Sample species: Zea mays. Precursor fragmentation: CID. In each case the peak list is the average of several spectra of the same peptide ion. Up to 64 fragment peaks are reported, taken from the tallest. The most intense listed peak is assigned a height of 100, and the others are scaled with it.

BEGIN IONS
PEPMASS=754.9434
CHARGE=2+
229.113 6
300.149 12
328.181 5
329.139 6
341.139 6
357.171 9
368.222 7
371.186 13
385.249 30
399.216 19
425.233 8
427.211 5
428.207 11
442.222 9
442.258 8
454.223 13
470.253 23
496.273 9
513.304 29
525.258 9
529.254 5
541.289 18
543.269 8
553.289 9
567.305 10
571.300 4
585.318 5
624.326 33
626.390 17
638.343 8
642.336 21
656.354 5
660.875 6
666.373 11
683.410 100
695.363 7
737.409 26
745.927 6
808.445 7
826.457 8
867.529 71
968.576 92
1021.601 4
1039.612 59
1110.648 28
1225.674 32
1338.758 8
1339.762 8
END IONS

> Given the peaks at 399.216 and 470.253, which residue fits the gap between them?
Gap 71.037: alanine (A), residue mass 71.037.

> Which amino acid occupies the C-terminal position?
R, arginine.

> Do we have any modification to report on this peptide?
No reportable modification.

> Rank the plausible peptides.
AVLDAATIAGLQPLR
Reliability: 99%

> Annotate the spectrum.
| m/z | ion |
|---|---|
| 385.25 | y3 |
| 513.30 | y4 |
| 626.39 | y5 |
| 683.41 | y6 |
| 867.53 | y8 |
| 968.58 | y9 |
| 1039.61 | y10 |
| 1110.65 | y11 |
| 1225.67 | y12 |
| 1338.76 | y13 |
| 399.22 | b4 |
| 470.25 | b5 |
| 541.29 | b6 |
| 642.34 | b7 |
| 826.46 | b9 |
| 368.22 | y3-NH3 |
| 1021.60 | y10-H2O |
| 660.88 | y13-H2O^2 |
| 624.33 | b7-H2O |
| 737.41 | b8-H2O |
| 808.45 | b9-H2O |
| 442.26 | a5 |
| 745.93 | parent-H2O^2 |
| 229.11 | LD internal |
| 300.15 | LDA internal |
| 328.18 | VLD internal |
| 371.19 | LDAA internal |
| 1339.76 | y13 M+1 |

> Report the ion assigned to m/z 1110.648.
The ion y11 gives the peak at m/z 1110.648; it corresponds to the last 11 residues (AATIAGLQPLR), charge 1+.

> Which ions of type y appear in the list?
y3, y4, y5, y6, y8, y9, y10, y11, y12 and y13.

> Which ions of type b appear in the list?
b4, b5, b6, b7 and b9.

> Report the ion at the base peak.
Assignment for m/z 683.410: y6, i.e. the last 6 residues (GLQPLR), charge 1+.